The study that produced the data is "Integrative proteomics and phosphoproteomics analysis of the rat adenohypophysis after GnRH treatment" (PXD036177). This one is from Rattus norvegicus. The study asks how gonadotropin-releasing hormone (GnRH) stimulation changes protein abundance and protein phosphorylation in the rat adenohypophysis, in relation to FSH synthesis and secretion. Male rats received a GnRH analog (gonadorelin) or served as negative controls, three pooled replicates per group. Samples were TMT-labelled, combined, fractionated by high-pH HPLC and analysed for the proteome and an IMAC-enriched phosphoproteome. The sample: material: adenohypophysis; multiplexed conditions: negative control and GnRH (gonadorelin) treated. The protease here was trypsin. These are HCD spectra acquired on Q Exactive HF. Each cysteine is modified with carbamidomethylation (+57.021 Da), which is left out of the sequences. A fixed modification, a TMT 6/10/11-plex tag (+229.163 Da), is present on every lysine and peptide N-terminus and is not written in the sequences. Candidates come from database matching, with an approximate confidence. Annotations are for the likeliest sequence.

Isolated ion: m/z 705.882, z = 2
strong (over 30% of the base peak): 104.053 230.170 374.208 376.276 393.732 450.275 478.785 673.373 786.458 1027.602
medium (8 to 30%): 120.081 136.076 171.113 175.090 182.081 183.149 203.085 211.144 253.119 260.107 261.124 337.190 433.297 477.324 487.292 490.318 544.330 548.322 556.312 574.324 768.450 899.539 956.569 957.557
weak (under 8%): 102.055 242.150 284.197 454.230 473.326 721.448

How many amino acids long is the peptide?
12 residues.

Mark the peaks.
[(182.081, "y1 +Y"), (253.119, "y2 +A"), (544.330, "b4"), (673.373, "b5 +E"), (786.458, "b6 +L"), (899.539, "b7 +L"), (956.569, "b8 +G"), (1027.602, "b9 +A"), (768.450, "b6-H2O"), (171.113, "int. LG"), (175.090, "int. AM-CO"), (203.085, "int. AM"), (242.150, "int. LGA"), (260.107, "int. GAM"), (284.197, "int. LLG"), (102.055, "imm. E"), (104.053, "imm. M"), (136.076, "imm. Y"), (230.170, "cleaved tag")]

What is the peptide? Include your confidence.
AGSVELLGAMAY
Conf.: confident

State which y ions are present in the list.
y1 and y2.